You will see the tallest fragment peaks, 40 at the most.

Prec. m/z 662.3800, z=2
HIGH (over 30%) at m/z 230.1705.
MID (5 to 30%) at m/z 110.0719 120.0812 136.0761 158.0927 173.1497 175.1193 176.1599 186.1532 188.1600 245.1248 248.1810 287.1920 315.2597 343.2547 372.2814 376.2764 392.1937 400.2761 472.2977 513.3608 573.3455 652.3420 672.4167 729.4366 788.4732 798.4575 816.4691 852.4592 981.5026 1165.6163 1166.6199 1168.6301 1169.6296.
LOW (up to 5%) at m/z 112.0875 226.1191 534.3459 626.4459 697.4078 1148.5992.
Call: (tmt)-LETVGSVFSR
Estimated confidence: 99%
Modifications: a TMT 6/10/11-plex tag on the N-terminus | Precursor mass error: +4.3 ppm | Explained intensity: 64% | Protein: Small ribosomal subunit protein mS23 (Mrps23, Q8VE22) | Protein positions: 6-15 | Precursor neutral mass: 1322.745 Da
Peak assignments:
112.0875 → immonium R-NH3
120.0812 → immonium F
158.0927 → y1-NH3
175.1193 → y1
230.1705 → tag ion
245.1248 → y2-NH3
315.2597 → a1
343.2547 → b1
392.1937 → y3-NH3
472.2977 → b2
573.3455 → b3
652.3420 → y6
672.4167 → b4
729.4366 → b5
788.4732 → a6
798.4575 → b6-H2O
816.4691 → b6
852.4592 → y8
981.5026 → y9

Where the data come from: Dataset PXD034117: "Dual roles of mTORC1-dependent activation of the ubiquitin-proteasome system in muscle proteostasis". Source organism: Mus musculus. Sample details: material: skeletal muscle. The peptides come from proteins digested with trypsin. Spectrometer: Q Exactive HF.